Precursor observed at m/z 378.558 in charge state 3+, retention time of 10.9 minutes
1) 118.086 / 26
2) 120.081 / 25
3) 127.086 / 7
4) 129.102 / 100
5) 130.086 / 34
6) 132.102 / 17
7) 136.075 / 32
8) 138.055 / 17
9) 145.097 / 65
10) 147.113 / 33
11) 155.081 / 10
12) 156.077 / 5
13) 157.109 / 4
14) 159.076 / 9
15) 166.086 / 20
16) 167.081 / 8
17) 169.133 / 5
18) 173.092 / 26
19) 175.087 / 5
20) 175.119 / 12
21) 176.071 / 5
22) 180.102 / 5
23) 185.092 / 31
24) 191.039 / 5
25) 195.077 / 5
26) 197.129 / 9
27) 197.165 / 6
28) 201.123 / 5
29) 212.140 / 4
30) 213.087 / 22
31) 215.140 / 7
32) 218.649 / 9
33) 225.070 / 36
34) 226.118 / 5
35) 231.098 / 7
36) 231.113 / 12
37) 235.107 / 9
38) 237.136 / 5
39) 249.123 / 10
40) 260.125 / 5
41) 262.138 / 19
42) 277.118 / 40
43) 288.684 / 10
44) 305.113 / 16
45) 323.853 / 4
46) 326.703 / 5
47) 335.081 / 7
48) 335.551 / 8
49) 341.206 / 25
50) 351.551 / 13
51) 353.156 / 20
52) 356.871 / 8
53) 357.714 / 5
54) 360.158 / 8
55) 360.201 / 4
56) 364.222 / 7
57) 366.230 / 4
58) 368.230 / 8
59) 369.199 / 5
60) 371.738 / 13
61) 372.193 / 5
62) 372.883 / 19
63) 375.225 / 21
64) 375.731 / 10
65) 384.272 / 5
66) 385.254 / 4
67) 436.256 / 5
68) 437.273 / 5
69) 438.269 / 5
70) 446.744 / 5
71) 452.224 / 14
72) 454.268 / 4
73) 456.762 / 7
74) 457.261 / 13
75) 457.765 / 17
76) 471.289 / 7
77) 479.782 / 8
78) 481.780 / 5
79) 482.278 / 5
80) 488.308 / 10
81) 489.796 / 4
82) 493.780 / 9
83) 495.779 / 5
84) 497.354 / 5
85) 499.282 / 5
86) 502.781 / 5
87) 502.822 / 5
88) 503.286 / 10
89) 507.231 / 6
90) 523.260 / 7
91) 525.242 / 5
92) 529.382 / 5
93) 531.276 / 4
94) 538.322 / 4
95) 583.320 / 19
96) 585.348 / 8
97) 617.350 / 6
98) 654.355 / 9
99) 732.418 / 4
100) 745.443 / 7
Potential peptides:
1. KLM(+15.99)KEILDK	99%
Calculated mass: 1132.6526 Da
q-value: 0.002
Order not fixed by the main ion series: none
Marked peaks: 129.102 (y1-18); 130.086 (y1-17); 147.113 (y1); 262.138 (y2); 364.222 (y6-18(2+)); 372.193 (b3-17); 372.883 (precursor-17(3+)); 375.225 (y3); 446.744 (y7(2+)); 471.289 (y8-64(2+)); 488.308 (y4); 503.286 (y8(2+)); 617.350 (y5); 745.443 (y6)

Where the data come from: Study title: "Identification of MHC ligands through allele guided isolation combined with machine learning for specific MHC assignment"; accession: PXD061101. The sample was taken from Homo sapiens. Conditions of this sample: strain: LP-1; material: cell line MHC class I immunopeptides; extract: 20% acetonitrile C18 elution. These are peptides measured without any protease digest. Instrument used: Q Exactive. Fragmentation used: HCD.